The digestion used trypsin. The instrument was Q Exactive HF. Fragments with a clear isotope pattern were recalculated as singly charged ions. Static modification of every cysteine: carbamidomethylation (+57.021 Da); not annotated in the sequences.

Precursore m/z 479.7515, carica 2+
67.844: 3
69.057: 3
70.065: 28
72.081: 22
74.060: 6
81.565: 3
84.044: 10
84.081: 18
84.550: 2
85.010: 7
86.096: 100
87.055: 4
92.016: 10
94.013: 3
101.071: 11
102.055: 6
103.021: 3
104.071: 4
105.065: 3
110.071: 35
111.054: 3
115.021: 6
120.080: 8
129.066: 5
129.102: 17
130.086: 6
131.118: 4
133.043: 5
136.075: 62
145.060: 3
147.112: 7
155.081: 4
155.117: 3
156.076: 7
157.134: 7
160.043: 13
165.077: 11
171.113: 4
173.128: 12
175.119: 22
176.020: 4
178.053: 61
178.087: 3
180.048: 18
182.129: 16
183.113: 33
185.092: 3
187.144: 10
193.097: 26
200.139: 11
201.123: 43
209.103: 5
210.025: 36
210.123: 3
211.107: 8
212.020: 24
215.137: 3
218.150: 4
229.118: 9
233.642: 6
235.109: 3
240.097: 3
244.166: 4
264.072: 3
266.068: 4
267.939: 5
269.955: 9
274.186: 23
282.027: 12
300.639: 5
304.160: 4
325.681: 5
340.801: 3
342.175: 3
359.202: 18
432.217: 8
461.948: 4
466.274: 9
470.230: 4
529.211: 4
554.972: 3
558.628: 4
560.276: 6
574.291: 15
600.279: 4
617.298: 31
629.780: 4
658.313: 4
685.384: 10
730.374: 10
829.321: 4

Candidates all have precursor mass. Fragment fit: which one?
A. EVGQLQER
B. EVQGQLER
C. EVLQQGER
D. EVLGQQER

Answer: D
b and y ions matched to peaks: 5 for A, 4 for B, 5 for C and 7 for D.

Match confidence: near certain, 99%
Peaks accounted for:
72.08,V immonium
84.04,E-H2O immonium
86.10,L/I immonium
101.07,Q immonium
102.06,a1
175.12,y1
201.12,a2
211.11,b2-H2O
229.12,b2
300.64,y5-NH3(2+)
304.16,y2
432.22,y3
560.28,y4
617.30,y5
730.37,y6